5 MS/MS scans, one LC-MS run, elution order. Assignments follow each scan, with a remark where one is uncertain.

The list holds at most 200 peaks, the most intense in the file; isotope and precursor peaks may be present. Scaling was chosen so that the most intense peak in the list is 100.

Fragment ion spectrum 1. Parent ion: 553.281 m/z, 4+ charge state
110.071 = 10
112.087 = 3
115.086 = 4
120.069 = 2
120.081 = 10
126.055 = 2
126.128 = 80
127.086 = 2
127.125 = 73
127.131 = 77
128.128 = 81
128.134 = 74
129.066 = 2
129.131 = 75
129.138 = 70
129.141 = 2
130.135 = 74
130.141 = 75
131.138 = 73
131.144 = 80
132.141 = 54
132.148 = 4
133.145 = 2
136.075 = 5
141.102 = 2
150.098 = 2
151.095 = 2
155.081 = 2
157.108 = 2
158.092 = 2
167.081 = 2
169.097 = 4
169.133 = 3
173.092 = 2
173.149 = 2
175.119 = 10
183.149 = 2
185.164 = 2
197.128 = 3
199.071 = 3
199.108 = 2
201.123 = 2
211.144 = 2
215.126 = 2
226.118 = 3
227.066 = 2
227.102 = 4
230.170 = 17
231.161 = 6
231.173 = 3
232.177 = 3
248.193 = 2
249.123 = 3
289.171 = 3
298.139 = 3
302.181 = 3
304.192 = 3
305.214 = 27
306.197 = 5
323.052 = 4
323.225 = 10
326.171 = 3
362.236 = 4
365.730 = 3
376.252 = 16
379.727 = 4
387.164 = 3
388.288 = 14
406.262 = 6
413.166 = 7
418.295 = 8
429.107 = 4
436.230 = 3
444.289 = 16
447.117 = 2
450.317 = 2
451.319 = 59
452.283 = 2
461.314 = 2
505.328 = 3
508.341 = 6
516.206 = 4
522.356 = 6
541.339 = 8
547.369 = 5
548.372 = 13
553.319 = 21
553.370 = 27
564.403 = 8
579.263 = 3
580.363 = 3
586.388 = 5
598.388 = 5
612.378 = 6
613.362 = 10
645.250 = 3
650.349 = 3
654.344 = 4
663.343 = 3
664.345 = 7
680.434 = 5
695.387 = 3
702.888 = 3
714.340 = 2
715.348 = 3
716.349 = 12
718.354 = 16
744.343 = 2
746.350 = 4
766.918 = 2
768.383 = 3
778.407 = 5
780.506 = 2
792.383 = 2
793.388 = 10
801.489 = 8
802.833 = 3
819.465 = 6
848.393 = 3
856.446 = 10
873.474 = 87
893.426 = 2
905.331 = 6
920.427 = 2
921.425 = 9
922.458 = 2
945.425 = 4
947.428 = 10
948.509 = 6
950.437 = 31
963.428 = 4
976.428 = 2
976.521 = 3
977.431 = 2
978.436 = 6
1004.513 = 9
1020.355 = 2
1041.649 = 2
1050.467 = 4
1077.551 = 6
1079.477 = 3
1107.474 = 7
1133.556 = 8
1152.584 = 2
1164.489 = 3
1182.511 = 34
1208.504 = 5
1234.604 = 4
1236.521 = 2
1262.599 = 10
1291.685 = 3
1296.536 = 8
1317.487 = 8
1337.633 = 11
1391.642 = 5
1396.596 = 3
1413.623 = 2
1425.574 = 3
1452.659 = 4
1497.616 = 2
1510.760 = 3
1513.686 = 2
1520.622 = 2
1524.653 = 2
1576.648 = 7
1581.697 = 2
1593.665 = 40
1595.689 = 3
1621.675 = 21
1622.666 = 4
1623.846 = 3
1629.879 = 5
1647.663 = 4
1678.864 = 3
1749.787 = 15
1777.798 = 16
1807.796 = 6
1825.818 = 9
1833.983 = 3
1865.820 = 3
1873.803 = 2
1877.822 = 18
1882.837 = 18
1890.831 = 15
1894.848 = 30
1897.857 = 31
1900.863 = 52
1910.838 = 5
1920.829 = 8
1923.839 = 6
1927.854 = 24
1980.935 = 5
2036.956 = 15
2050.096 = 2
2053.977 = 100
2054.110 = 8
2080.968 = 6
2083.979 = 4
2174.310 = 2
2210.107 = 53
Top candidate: no confident match
Neutral mass: 2209.095 Da

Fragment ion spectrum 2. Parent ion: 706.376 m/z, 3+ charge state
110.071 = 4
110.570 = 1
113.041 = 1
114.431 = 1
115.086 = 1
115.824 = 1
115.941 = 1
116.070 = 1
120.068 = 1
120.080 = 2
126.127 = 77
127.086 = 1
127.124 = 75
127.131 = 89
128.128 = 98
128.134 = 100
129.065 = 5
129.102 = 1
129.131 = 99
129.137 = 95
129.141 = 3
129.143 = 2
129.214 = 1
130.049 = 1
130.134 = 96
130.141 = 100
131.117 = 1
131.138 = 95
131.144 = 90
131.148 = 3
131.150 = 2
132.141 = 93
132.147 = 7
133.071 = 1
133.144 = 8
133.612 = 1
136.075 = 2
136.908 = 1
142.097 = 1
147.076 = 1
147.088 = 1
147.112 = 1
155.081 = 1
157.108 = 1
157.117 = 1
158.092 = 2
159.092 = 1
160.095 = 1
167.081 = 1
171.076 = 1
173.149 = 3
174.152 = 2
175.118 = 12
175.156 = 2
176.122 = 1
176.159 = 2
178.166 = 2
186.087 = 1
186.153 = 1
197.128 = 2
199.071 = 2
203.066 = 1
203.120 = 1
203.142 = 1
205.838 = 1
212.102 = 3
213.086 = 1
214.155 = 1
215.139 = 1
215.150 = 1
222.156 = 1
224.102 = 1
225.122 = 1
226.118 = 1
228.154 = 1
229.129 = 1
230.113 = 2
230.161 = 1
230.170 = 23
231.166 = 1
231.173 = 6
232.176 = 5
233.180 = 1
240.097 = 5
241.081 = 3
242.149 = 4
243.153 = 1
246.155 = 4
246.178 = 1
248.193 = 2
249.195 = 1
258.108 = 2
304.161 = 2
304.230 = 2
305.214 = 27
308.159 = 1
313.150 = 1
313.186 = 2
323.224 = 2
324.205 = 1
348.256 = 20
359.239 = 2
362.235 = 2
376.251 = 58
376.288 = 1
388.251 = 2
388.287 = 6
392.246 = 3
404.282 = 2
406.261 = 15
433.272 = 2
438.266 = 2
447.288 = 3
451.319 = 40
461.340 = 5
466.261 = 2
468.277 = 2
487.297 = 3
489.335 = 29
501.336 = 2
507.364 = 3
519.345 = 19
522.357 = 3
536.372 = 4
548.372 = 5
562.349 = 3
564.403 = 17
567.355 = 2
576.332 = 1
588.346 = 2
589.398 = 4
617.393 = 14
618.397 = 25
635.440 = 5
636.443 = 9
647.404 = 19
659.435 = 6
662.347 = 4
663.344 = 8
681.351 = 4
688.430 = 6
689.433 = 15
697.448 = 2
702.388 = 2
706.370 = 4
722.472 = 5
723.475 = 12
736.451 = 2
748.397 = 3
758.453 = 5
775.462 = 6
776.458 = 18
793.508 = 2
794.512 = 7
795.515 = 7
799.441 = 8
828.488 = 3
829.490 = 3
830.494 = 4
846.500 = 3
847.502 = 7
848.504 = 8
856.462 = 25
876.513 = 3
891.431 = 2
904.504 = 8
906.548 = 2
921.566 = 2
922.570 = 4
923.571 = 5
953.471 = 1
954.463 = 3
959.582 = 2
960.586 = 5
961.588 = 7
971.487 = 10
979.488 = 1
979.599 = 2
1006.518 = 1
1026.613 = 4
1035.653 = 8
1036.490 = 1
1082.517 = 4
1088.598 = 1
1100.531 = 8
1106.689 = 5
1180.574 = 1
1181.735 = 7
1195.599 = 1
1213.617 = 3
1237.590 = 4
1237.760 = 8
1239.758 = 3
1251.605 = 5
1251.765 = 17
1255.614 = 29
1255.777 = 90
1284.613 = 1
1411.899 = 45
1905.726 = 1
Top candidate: (+304.21)-TLQEQLEN(+0.98)GPNTQLAR
ID confidence: 99%
Neutral mass: 2116.106 Da
Marked peaks: 128.134 is tag reporter; 130.141 is tag reporter; 129.131 is tag reporter; 128.128 is tag reporter; 130.134 is tag reporter; 129.137 is tag reporter; 131.138 is tag reporter; 132.141 is tag reporter; 131.144 is tag reporter; 127.131 is tag reporter; 126.127 is tag reporter; 127.124 is tag reporter; 305.214 is intact tag; 856.462 is y8; 519.345 is b2; 647.404 is b3; 406.261 is b1; 175.118 is y1; 971.487 is y9; 1100.531 is y10; 904.504 is b5; 799.441 is y7; 133.144 is tag reporter; 132.147 is tag reporter; 1082.517 is y10-H2O; 246.155 is y2; 129.141 is tag reporter; 876.513 is a5; 954.463 is y9-NH3; 131.148 is tag reporter; 487.297 is y4; 1213.617 is y11; 359.239 is y3; 588.346 is y5; 501.336 is b2-H2O; 702.388 is y6; 158.092 is y1-NH3; 129.143 is tag reporter; 131.150 is tag reporter; 953.471 is y9-H2O; 229.129 is y2-NH3; 1195.599 is y11-H2O; 176.122 is y1 M+1; 157.108 is y1-H2O

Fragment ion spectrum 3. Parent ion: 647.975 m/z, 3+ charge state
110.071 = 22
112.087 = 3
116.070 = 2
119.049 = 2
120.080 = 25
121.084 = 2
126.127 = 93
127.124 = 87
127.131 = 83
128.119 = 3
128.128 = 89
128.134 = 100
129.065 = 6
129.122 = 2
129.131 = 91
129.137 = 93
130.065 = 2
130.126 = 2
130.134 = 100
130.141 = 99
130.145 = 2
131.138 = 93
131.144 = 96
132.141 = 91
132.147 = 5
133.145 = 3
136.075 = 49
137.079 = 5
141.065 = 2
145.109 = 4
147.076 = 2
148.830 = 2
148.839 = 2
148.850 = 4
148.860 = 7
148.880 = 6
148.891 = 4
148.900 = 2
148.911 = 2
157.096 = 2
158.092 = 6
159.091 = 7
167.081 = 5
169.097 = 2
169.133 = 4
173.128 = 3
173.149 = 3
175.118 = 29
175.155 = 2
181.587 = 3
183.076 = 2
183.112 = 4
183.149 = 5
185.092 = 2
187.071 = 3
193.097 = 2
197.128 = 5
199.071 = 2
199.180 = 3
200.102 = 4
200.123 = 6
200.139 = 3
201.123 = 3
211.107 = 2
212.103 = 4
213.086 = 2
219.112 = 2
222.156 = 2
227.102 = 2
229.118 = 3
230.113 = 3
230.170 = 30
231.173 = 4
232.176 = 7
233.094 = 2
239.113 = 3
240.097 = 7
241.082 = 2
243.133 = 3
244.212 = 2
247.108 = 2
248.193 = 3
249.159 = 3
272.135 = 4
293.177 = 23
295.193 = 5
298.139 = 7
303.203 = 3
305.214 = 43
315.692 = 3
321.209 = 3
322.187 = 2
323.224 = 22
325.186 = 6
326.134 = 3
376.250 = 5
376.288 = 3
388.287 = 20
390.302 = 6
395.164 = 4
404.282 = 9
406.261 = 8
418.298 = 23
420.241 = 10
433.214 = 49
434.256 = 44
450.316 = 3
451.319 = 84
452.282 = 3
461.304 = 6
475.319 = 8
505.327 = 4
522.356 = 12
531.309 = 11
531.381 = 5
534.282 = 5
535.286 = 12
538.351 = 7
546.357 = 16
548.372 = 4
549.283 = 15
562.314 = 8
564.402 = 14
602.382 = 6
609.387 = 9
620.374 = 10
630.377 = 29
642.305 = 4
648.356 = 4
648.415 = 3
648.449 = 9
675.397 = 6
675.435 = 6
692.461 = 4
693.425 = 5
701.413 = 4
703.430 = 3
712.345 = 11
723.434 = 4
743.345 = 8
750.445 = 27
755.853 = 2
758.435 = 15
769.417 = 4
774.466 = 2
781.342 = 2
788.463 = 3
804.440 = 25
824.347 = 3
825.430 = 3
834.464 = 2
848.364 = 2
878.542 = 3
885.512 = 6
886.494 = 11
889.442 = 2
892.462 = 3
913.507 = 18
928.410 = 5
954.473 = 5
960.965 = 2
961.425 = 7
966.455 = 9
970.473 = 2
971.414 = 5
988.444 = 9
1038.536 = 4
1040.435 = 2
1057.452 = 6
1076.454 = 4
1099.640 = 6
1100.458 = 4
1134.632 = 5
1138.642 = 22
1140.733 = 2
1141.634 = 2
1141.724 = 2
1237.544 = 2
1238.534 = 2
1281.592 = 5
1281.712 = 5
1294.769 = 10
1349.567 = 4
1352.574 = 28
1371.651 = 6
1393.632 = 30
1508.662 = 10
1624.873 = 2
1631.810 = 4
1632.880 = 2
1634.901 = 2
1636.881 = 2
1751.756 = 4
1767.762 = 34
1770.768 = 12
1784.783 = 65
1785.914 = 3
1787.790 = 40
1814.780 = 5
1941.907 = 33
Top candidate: (+304.21)-EDYIEFASLDGSNR with a sodium ion in place of a proton (+21.982 Da) (unlocalised)
ID confidence: 90%
Neutral mass: 1940.903 Da
Marked peaks: 130.134 is tag reporter; 128.134 is tag reporter; 130.141 is tag reporter; 131.144 is tag reporter; 131.138 is tag reporter; 129.137 is tag reporter; 126.127 is tag reporter; 129.131 is tag reporter; 132.141 is tag reporter; 128.128 is tag reporter; 127.124 is tag reporter; 127.131 is tag reporter; 136.075 is imm(Y); 433.214 is y4; 434.256 is b1; 305.214 is intact tag; 1941.907 is parent; 1393.632 is y12; 175.118 is y1; 120.080 is imm(F); 549.283 is b2; 712.345 is b3; 1508.662 is y13; 966.455 is y9; 406.261 is a1; 158.092 is y1-NH3; 1281.592 is b8; 137.079 is imm(Y) M+1; 132.147 is tag reporter; 1100.458 is y10-NH3; 272.135 is y2-NH3; 642.305 is parent-NH3(3+); 112.087 is imm(R-NH3); 133.145 is tag reporter; 825.430 is b4; 121.084 is imm(F) M+1; 130.145 is tag reporter

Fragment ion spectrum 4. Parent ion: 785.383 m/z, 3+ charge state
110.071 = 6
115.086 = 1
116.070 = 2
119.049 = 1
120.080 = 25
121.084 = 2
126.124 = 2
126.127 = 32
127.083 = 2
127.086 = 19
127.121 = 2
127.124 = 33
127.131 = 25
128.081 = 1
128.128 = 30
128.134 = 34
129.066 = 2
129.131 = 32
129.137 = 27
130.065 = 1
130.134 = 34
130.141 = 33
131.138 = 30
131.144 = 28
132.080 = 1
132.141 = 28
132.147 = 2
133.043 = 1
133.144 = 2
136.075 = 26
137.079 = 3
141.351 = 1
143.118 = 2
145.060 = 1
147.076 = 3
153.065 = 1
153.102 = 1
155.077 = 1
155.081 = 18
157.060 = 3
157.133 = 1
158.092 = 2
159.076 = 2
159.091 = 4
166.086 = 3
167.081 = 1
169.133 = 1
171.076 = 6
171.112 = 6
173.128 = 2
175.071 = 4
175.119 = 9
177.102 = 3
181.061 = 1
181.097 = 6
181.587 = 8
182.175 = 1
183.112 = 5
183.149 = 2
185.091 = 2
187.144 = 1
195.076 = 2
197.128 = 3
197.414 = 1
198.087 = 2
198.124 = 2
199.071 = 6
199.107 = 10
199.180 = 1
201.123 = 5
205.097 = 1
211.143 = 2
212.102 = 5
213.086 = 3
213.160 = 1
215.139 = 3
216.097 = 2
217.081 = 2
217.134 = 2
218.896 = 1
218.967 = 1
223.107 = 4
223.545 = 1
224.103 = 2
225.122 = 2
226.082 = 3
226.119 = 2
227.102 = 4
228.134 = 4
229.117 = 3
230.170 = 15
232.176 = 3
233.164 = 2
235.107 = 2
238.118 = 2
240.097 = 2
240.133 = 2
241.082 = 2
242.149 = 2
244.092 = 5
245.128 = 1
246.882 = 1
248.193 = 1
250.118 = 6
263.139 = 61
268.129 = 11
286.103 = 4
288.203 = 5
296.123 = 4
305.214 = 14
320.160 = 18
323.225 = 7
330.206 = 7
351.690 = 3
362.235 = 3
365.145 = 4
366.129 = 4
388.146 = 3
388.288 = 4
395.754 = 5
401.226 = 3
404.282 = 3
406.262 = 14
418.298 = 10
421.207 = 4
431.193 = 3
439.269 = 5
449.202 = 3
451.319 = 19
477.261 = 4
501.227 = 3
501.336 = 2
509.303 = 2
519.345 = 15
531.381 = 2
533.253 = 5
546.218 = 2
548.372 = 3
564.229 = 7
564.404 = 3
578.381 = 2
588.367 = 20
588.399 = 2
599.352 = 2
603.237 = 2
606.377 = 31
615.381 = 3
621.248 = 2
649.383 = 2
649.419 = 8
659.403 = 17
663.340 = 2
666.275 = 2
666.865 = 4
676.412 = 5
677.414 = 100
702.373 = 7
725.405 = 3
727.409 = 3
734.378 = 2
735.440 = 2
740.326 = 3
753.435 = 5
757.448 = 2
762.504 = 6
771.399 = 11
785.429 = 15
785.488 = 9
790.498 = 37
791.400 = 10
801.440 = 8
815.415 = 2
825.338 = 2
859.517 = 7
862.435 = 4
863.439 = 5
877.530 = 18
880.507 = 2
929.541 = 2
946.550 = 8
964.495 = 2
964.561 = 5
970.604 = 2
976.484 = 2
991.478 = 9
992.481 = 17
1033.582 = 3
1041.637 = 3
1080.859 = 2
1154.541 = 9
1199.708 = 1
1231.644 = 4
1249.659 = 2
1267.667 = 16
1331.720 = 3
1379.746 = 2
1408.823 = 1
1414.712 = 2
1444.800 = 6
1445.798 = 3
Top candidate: (+304.21)-TLSAISSSTDPTSYDGFGPF
ID confidence: 99%
Neutral mass: 2353.127 Da
Marked peaks: 677.414 is b4; 263.139 is y2; 790.498 is b5; 128.134 is tag reporter; 130.134 is tag reporter; 127.124 is tag reporter; 130.141 is tag reporter; 129.131 is tag reporter; 126.127 is tag reporter; 606.377 is b3; 131.138 is tag reporter; 128.128 is tag reporter; 132.141 is tag reporter; 131.144 is tag reporter; 129.137 is tag reporter; 136.075 is imm(Y); 120.080 is imm(F); 127.131 is tag reporter; 588.367 is b3-H2O; 127.086 is internal GP-CO; 155.081 is internal GP; 877.530 is b6; 320.160 is y3; 659.403 is b4-H2O; 1267.667 is b10; 519.345 is b2; 305.214 is intact tag; 406.262 is b1; 199.107 is internal PT; 649.419 is a4; 946.550 is b7-H2O; 564.229 is internal PTSYD; 859.517 is b6-H2O; 171.112 is internal PT-CO; 199.071 is internal TD-H2O; 762.504 is a5; 181.097 is internal PT-H2O; 964.561 is b7; 183.112 is internal LS-H2O; 201.123 is internal LS; 175.071 is internal SS; 366.129 is internal SYD; 1033.582 is b8-H2O; 213.086 is internal DP; 166.086 is y1; 147.076 is internal SS-CO; 137.079 is imm(Y) M+1; 157.060 is internal SS-H2O; 449.202 is internal PTSY; 177.102 is internal GF-CO; 501.336 is b2-H2O; 1249.659 is b10-H2O; 578.381 is a3; 621.248 is internal PTSYDG; 127.121 is tag reporter; 159.076 is internal SA; 126.124 is tag reporter; 132.147 is tag reporter; 185.091 is internal DP-CO; 121.084 is imm(F) M+1; 173.128 is internal LS-CO; 217.081 is internal TD; 133.144 is tag reporter; 205.097 is internal GF; 245.128 is y2-H2O

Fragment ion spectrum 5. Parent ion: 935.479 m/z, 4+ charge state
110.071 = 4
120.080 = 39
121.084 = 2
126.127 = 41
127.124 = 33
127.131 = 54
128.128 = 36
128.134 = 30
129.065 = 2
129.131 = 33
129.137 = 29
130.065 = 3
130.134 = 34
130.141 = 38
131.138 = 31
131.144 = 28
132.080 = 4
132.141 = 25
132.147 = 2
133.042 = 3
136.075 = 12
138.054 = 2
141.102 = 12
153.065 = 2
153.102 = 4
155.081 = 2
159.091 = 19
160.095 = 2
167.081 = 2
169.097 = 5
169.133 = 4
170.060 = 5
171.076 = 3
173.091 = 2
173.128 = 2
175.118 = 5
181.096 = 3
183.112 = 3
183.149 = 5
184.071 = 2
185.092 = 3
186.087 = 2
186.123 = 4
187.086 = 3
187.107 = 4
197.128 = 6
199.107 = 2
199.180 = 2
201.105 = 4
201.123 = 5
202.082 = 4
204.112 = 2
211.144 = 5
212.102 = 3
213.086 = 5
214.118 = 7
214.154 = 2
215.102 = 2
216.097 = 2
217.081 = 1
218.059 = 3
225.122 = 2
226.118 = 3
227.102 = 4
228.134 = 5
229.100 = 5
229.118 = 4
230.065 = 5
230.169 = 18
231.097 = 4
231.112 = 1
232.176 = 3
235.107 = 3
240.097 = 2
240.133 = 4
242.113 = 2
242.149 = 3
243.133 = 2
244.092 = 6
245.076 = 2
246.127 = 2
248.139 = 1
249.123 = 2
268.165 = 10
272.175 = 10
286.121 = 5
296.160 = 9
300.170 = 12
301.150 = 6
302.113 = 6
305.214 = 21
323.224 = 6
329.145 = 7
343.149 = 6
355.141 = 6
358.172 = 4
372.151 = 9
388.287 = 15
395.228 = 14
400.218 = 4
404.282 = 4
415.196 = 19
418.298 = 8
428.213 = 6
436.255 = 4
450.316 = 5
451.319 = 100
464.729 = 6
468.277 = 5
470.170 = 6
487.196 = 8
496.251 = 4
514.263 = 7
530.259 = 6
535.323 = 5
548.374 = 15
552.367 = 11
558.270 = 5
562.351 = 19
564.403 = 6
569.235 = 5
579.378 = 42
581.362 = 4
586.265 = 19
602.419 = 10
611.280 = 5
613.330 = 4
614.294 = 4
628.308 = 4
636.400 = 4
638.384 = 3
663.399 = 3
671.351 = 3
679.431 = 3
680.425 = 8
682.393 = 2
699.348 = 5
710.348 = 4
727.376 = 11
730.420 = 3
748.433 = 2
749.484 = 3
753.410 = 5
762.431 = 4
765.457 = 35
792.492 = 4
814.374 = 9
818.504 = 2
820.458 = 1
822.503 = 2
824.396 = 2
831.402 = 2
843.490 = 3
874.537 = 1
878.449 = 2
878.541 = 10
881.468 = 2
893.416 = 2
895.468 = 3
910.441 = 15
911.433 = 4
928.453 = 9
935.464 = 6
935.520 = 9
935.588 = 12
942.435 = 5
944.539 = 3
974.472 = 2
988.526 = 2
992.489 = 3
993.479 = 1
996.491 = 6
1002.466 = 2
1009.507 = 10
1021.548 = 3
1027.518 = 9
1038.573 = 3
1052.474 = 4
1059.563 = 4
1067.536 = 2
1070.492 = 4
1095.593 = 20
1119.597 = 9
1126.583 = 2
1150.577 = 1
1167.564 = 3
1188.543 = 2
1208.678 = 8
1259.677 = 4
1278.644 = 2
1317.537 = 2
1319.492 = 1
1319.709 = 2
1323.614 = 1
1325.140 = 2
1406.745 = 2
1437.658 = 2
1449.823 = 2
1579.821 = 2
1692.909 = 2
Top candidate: IWDVNVNSVVSTFPMGSNVLDQQLGC(+57.02)LWQK(+304.21)
ID confidence: 90%
Neutral mass: 3737.887 Da
Marked peaks: 451.319 is y1; 127.131 is tag reporter; 579.378 is y2; 126.127 is tag reporter; 120.080 is imm(F); 130.141 is tag reporter; 128.128 is tag reporter; 765.457 is y3; 130.134 is tag reporter; 127.124 is tag reporter; 129.131 is tag reporter; 131.138 is tag reporter; 128.134 is tag reporter; 129.137 is tag reporter; 131.144 is tag reporter; 132.141 is tag reporter; 305.214 is intact tag; 1095.593 is y6; 562.351 is y2-NH3; 159.091 is imm(W); 415.196 is b3; 586.265 is internal PMGSNV; 910.441 is b8-H2O; 300.170 is b2; 727.376 is b6; 1009.507 is b9-H2O; 878.541 is y4; 272.175 is a2; 1027.518 is b9; 372.151 is internal DQQ; 928.453 is b8; 1208.678 is y7; 487.196 is internal PMGSN; 214.118 is internal VN; 329.145 is internal DVN; 514.263 is b4; 244.092 is internal DQ; 301.150 is internal VNS; 428.213 is internal DVNV; 302.113 is internal WD; 611.280 is b5-NH3; 169.097 is internal SV-H2O; 201.123 is internal LD-CO; 229.100 is internal PM; 286.121 is internal PMG; 628.308 is b5; 201.105 is internal PM-CO; 911.433 is b8-NH3; 358.172 is internal GSNV; 710.348 is b6-NH3; 186.123 is internal VN-CO; 496.251 is b4-H2O; 229.118 is internal LD; 187.107 is internal SV; 202.082 is internal NS; 400.218 is internal VNSV; 218.059 is internal GC(+57.02); 1038.573 is y5; 1021.548 is y5-NH3; 133.042 is imm(C(cam)); 242.149 is internal QL; 216.097 is internal DQ-CO; 215.102 is internal DV; 1579.821 is y10; 1126.583 is b10; 249.123 is internal TF; 121.084 is imm(F) M+1; 184.071 is internal NS-H2O; 214.154 is internal QL-CO; 824.396 is b7-NH3; 1692.909 is y11; 748.433 is y3-NH3; 160.095 is imm(W) M+1; 132.147 is tag reporter; 1319.709 is y8-NH3; 231.112 is internal TF-H2O

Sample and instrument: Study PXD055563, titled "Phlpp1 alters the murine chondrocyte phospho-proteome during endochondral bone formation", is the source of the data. Sample organism: Mus musculus. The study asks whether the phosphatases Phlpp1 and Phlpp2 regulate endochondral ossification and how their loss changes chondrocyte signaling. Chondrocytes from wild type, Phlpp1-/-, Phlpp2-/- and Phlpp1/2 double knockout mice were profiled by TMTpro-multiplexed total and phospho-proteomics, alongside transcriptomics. Recorded for this sample: material: chondrocytes; extract: total protein (unenriched); fraction: 03. The sample was digested using trypsin. Measured on Orbitrap Fusion Lumos.